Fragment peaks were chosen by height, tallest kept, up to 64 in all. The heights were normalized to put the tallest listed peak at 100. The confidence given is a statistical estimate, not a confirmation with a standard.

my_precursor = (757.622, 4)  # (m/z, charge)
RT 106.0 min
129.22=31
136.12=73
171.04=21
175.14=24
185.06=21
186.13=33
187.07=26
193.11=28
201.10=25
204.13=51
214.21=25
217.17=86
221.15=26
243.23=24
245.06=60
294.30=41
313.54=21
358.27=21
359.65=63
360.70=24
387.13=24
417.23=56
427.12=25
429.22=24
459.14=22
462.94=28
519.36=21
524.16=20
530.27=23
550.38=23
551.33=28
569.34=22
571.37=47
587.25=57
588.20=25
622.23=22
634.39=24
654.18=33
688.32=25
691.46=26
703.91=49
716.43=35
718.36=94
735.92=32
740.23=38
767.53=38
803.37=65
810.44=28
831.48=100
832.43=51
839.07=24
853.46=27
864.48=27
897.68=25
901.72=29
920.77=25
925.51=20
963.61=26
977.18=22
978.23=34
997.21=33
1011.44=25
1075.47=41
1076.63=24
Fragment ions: 204.13 = y2 +GK; 417.23 = y4 +NV; 530.27 = y5 +I; 716.43 = y6 +W; 853.46 = y7 +H; 462.94 = y8++ +A; 703.91 = y12++; 810.44 = y14++ +NV; 920.77 = y16++ +GY; 977.18 = y17++ +L; 185.06 = b3++ +RDP; 587.25 = b5 +M(+15.99)A; 294.30 = b5++; 718.36 = b6 +M; 359.65 = b6++; 831.48 = b7 +L; 1075.47 = b9 +PF; 897.68 = b16++; 186.13 = y2-H2O; 569.34 = b5-H2O; 129.22 = a1 or y1-H2O; 136.12 = Imm-Y; 588.20 = b5 M+1; 832.43 = b7 M+1; 1076.63 = b9 M+1
Call: RDPM(+15.99)AMLPFLGYNVGDYFAHWINVGK, 75%; alternatively RDPMAM(+15.99)LPFLGYNVGDYFAHWINVGK, 25%
Protein: Phosphoenolpyruvate carboxykinase [GTP] (pckG, A0QP32) | Position in protein: 460-485 | Measured neutral mass: 3026.459 Da

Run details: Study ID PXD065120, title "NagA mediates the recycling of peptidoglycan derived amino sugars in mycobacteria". Sample from Mycolicibacterium smegmatis. Conditions of this sample: material: whole cells; medium: Middlebrook 7H9; time: mid-exponential phase (OD600 0.8); genotype: nagA deletion mutant. The peptides result from digestion with trypsin. The instrument in this experiment was Orbitrap Fusion. Fragment m/z values are accurate only to about 0.5.